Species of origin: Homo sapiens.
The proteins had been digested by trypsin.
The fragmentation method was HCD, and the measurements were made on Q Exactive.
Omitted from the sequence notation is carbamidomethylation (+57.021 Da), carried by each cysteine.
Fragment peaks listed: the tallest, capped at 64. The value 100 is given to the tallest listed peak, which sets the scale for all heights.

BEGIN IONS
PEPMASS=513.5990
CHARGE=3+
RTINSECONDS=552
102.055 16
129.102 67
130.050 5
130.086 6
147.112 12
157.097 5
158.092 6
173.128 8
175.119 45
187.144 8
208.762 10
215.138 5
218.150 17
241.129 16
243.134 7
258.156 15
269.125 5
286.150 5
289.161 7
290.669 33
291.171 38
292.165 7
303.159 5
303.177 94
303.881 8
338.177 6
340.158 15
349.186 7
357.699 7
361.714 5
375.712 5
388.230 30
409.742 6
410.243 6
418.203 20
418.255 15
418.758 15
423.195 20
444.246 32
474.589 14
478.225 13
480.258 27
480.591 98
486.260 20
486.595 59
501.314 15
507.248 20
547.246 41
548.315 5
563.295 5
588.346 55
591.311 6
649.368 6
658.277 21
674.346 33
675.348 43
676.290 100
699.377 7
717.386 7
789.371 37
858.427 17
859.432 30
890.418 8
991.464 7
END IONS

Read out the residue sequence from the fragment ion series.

Precursor m/z = 513.5990, charge = 3+, neutral mass = 1537.775 Da.

Stepping through the y ions from the C-terminus, beginning from water plus a proton (19.018):
y1 175.119: +156.101 = R
y2 303.177: +128.058 = Q
y3 418.203: +115.026 = D
y4 547.246: +129.043 = E
y5 676.290: +129.044 = E
y6 789.371: +113.081 = L/I
y7 890.418: +101.047 = T
y8 991.464: +101.046 = T
End of the y ladder to MH+: 547.32 = an unread stretch

Starting from a proton (1.007), the b series reads from the N-terminus:
b2 292.165: +291.158 = a gap, perhaps K + Y
b4 548.315: +256.150 = a gap, perhaps K + Q
b5 649.368: +101.053 = T

Together the steps give {291.158}{256.150}TTLEEDQR, with each open stretch written as its mass. Mass does not tell L from I, so L stands for either.

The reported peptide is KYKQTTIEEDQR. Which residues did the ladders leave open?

291.158 = KY (calculated 291.158)
256.150 = KQ (calculated 256.154)
Its calculated mass is 1537.774 Da, and the precursor gives 1537.775.

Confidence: 99%
Marked peaks:
mz,ion
102.055,E immonium
158.092,y1-NH3
175.119,y1
286.150,y2-NH3
292.165,b2
303.177,y2
375.712,b6²⁺
418.203,y3
444.246,int QTTI
547.246,y4
548.315,b4
649.368,b5
658.277,y5-H2O
676.290,y5
789.371,y6
890.418,y7
991.464,y8